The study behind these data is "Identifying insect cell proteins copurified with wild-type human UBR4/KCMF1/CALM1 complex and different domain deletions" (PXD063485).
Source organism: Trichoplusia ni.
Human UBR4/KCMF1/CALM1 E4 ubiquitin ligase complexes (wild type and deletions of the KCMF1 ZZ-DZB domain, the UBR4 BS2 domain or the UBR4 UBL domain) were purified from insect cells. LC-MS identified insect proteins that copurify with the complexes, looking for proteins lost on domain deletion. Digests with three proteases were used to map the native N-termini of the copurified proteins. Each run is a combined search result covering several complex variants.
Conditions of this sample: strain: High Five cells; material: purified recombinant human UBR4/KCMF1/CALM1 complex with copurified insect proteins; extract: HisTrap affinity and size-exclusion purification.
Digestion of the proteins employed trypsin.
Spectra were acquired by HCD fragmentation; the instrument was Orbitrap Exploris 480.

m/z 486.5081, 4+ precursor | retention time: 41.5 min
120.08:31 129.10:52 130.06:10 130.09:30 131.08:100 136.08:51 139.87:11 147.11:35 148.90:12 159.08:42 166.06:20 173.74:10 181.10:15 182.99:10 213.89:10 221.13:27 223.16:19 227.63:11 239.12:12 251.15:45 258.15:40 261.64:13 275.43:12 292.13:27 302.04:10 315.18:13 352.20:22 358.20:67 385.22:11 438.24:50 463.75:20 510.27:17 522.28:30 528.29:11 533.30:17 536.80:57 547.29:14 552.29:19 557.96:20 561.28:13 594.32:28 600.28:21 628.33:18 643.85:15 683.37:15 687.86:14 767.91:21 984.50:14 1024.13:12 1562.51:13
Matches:
1. SALHTFVDLRDHIYQK [99%]
PTMs: none | Calculated monoisotopic mass: 1942.0061 Da | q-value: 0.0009
Ions assigned: 147.11 (y(1)); 438.24 (y(3)); 536.80 (y(8)++); 358.20 (y(8)+++); 594.32 (y(9)++); 643.85 (y(10)++); 767.91 (y(12)++); 557.96 (y(13)+++); 159.08 (b(2)); 510.27 (b(5)); 628.33 (b(11)++); 129.10 (y(1)-H2O); 130.09 (y(1)-NH3); 258.15 (y(2)-NH3); 528.29 (y(8)-NH3++); 687.86 (b(12)-H2O++); 131.08 (a(2)); 223.16 (int(LH-CO)); 239.12 (int(HT)); 251.15 (int(LH)); 292.13 (int(YQ)); 352.20 (int(LHT)); 385.22 (int(DLR)); 522.28 (int(LRDH)); 120.08 (imm(F)); 136.08 (imm(Y))